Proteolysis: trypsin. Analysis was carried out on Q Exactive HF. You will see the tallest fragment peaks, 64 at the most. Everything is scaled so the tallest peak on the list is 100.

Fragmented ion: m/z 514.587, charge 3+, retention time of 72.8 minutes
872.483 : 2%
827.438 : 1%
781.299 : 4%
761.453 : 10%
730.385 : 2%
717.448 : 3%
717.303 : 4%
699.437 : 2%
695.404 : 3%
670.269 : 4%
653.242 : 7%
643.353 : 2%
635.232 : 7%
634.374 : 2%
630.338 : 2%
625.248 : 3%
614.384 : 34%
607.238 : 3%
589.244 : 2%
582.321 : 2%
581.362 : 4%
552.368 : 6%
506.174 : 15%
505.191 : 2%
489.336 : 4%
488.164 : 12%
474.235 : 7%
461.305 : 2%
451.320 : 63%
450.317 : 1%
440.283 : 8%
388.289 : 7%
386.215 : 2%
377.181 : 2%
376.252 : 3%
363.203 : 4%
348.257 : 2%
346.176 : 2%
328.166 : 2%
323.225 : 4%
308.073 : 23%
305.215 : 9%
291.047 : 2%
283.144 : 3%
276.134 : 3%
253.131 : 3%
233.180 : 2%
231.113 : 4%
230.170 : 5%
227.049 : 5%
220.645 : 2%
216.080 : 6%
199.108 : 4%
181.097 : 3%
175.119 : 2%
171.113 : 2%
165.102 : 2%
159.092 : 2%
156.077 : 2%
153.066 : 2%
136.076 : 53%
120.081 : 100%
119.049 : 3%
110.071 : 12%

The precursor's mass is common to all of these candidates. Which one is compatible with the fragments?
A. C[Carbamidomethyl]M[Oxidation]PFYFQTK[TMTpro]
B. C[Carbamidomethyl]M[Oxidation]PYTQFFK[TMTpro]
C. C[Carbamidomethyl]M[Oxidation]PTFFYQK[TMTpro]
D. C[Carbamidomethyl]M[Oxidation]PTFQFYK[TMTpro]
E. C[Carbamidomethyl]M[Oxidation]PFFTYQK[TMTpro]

Choice D (C[Carbamidomethyl]M[Oxidation]PTFQFYK[TMTpro]). Matched b and y ions by option: 3 for A, 2 for B, 4 for C, 7 for D and 2 for E.

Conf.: very strong, 99%
Labelled peaks: imm. F 120.081 | imm. Y 136.076 | int(PT-CO) 171.113 | int(PT-H2O) 181.097 | int(PT) 199.108 | int(FQ) 276.134 | whole tag 305.215 | b2 308.073 | int(PTF-H2O) 328.166 | int(PTF) 346.176 | int(TFQ) 377.181 | y1 451.320 | int(PTFQ) 474.235 | b4-H2O 488.164 | b4 506.174 | b5-CH4SO 589.244 | y2 614.384 | a5 625.248 | b5-H2O 635.232 | b5 653.242 | b6-CH4SO 717.303 | y3 761.453 | b6 781.299 | y4-NH3 872.483